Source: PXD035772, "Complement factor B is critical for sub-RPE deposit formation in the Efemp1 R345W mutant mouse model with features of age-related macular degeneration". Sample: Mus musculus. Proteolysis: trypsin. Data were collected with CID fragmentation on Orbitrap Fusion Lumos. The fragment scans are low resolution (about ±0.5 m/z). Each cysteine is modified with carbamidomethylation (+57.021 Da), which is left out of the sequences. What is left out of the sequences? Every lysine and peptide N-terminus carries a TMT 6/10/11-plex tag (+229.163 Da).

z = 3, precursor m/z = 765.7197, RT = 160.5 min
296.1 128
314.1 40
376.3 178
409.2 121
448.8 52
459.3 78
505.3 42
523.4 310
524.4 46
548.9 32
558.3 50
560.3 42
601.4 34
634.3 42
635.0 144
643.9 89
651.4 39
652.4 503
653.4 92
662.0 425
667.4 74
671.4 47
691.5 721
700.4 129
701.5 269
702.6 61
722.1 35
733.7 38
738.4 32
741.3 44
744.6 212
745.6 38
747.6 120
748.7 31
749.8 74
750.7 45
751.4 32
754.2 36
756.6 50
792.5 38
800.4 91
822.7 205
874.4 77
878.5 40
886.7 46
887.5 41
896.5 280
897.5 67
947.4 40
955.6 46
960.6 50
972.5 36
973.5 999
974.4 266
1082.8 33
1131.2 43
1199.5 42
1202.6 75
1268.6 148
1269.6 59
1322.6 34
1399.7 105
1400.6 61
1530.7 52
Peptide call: EVEGDDVPESIMLEM[+15.9949]K
Posterior probability: 99%
Mods: oxidation on M15; Chemical formula: C92[13C]8H165N19[15N]2O35S2; Precursor mass error: -2.4 ppm; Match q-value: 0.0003; Stretches of unproven order: E1-D6, P8-E9
Explained peaks: 376.3 = y1 +K | 523.4 = y2 +M[+15.9949] | 652.4 = y3 +E | 896.5 = y5 +ML | 448.8 = y5++ | 548.9 = y7++ +SI | 1322.6 = y9 +PE | 662.0 = y9++ | 874.4 = b6 | 973.5 = b7 +V | 1199.5 = b9 +PE | 643.9 = b10++ +S | 1399.7 = b11 +I | 700.4 = b11++ | 1530.7 = b12 +M | 822.7 = b13++ +L | 634.3 = y3-H2O | 741.3 = b5-H2O | 1268.6 = b10-H2O | 635.0 = b10-H2O++ | 691.5 = b11-H2O++ | 524.4 = y2 iso1 | 653.4 = y3 iso1 | 897.5 = y5 iso1 | 974.4 = b7 iso1 | 1269.6 = b10-H2O iso1 | 1400.6 = b11 iso1